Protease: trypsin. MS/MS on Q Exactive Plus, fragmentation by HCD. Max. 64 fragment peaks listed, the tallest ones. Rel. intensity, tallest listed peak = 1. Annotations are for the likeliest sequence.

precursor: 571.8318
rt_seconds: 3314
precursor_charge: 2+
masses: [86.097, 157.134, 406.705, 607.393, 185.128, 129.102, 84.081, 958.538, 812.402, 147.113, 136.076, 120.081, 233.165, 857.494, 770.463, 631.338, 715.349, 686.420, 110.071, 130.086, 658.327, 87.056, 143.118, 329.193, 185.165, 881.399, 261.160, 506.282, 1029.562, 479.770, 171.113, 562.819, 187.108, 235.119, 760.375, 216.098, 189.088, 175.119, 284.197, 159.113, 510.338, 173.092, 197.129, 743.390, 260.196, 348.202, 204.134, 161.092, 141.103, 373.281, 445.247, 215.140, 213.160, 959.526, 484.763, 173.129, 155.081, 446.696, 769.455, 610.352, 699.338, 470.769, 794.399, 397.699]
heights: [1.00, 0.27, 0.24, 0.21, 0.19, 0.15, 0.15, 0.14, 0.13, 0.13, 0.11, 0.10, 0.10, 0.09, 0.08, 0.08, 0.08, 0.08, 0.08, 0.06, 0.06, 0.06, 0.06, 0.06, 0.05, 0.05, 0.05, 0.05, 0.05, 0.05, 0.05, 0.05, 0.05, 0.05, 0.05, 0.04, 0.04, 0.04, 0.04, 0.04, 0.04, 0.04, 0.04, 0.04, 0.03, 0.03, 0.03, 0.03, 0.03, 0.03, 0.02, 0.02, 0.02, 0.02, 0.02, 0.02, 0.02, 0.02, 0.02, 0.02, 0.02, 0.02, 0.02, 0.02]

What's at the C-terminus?
The residue is lysine (K).

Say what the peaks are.
84.081: immonium K-NH3; 86.097: immonium L/I; 110.071: immonium H; 129.102: y1-H2O; 130.086: y1-NH3; 136.076: immonium Y; 147.113: y1; 155.081: AT-H2O internal; 157.134: a2; 161.092: TS-CO internal; 173.092: AT internal; 185.128: b2; 189.088: TS internal; 235.119: PH internal; 260.196: y2; 348.202: PHL internal; 373.281: y3; 470.769: y8-H2O^2+; 479.770: y8^2+; 506.282: y9-H2O^2+; 510.338: y4; 562.819: precursor-H2O^2+; 607.393: y5; 770.463: y6; 857.494: y7; 958.538: y8; 1029.562: y9

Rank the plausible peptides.
  IATSYPHLLK	99%
Likely interfering peptide: KPSFLITNPGSNQGPR, charge 3, m/z 571.64; its peaks: 175.119: y1; 329.193: y3; 658.327: y6; 686.420: b6; 715.349: y7; 812.402: y8